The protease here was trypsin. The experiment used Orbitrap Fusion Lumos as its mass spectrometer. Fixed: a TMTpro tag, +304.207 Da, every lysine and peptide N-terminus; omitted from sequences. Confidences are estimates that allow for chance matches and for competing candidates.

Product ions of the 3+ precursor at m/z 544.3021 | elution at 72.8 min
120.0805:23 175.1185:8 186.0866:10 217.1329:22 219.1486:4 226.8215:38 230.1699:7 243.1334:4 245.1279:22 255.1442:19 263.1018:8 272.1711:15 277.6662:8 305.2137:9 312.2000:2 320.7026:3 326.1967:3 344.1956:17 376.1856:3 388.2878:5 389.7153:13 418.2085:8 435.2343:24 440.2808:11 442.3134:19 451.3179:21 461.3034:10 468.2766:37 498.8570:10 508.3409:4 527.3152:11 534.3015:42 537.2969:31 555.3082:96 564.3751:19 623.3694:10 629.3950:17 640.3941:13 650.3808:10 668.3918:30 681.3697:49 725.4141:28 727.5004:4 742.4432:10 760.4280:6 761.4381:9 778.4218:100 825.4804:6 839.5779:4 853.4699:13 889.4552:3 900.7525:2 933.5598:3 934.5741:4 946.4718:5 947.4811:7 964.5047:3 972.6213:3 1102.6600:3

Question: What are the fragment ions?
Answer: 175.1185 -> y1, 272.1711 -> y2, 435.2343 -> y3, 534.3015 -> y4, 681.3697 -> y5, 778.4218 -> y6, 389.7153 -> y6^2, 468.2766 -> b1, 555.3082 -> b2, 668.3918 -> b3, 725.4141 -> b4, 853.4699 -> b5, 255.1442 -> y2-NH3, 418.2085 -> y3-NH3, 889.4552 -> y7-NH3, 946.4718 -> y8-NH3, 537.2969 -> b2-H2O, 650.3808 -> b3-H2O, 440.2808 -> a1, 527.3152 -> a2, 640.3941 -> a3, 825.4804 -> a5, 186.0866 -> int(GQ), 217.1329 -> int(PF-CO), 245.1279 -> int(PF), 344.1956 -> int(PFV), 120.0805 -> F immonium, 305.2137 -> intact tag

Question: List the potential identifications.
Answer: YSIGQPFVYPR
Confidence: confident, 99%

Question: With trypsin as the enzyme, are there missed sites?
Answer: None.

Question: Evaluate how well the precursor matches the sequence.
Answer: A theoretical m/z of 544.3019 puts the error at +0.3 ppm.